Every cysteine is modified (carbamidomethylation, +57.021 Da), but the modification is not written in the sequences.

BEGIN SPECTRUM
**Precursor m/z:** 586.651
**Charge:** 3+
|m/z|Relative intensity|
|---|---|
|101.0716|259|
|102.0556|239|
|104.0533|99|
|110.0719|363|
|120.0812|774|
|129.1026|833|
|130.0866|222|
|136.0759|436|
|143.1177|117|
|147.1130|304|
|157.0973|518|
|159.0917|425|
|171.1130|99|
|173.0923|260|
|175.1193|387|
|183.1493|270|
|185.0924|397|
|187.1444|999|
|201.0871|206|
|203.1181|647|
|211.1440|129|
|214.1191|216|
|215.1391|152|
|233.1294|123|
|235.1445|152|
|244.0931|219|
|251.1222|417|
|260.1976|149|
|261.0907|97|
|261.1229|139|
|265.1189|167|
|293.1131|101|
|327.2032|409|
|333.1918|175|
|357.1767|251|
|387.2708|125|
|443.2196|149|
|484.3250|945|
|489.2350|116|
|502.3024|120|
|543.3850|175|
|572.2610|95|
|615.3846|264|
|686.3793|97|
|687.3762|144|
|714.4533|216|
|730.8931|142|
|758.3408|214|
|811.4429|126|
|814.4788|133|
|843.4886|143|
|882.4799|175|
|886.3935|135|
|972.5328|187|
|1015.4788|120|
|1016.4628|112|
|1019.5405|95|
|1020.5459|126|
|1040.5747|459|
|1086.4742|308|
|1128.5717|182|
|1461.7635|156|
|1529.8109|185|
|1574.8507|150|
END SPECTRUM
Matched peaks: 147.1130 (y_1) | 333.1918 (y_2) | 811.4429 (y_6) | 882.4799 (y_7) | 1019.5405 (y_8) | 730.8931 (y_13(2+)) | 185.0924 (b_2) | 129.1026 (y_1-18) | 130.0866 (y_1-17) | 157.0973 (a_2) | 110.0719 (immonium H) | 159.0917 (immonium W)
Top hit: SPLGGDVLHAHLDIWK 0.90
Modified residues: none; Calculated monoisotopic mass: 1756.9261 Da; Explained intensity: 23%; Cleavages seen: 7 of 15; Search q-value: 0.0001; Residues the ladder does not order: S1-P2, G4-L8, H11-I14

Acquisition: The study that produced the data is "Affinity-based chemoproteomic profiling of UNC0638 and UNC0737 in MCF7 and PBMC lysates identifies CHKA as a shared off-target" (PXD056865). Source organism: Homo sapiens. Sample conditions: strain: MCF7; material: whole cell lysate; extract: affinity pull-down on immobilised UNC0965 (biotinylated UNC0638). Proteins were proteolysed with trypsin. The experiment used Q Exactive as its mass spectrometer. Note that fragments of known charge are reported as if singly charged.